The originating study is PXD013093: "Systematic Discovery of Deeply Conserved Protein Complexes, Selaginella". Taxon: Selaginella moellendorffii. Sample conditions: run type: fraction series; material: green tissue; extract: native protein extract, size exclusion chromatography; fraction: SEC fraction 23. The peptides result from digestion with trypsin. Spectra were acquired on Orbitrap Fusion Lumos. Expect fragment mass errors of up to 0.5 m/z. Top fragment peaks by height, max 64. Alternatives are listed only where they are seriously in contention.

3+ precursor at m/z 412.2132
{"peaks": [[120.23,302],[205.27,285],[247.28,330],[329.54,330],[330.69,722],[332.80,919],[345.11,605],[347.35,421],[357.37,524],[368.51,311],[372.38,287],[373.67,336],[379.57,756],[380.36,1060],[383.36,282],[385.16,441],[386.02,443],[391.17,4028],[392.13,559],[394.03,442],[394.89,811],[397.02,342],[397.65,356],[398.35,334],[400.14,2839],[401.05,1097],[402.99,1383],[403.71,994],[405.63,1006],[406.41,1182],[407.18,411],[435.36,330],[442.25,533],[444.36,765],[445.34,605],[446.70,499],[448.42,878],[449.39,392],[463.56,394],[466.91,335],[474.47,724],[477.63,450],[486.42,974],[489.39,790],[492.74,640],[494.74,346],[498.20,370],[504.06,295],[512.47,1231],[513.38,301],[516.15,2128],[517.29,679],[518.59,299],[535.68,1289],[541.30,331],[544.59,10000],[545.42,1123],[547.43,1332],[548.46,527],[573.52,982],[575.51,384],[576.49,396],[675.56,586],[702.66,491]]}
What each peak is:
* 347.35 = y(3)
* 448.42 = y(4)
* 547.43 = y(5)
* 675.56 = y(6)
* 516.15 = y(9)²⁺
* 544.59 = y(10)²⁺
* 205.27 = b(2)
* 489.39 = b(4)
* 486.42 = b(9)-H2O²⁺
* 406.41 = parent-H2O³⁺
* 548.46 = y(5) isotope
Best match: FGM(ox)HAQVTTVK (prob. 0.99)
Mods: oxidation on M3
Elemental formula: C54H87N15O16S
Mass error: +0.1 ppm
Matched intensity: 34%
Bonds covered: 7 of 10
Residues whose order the peaks leave open: M3-H4, T9-K11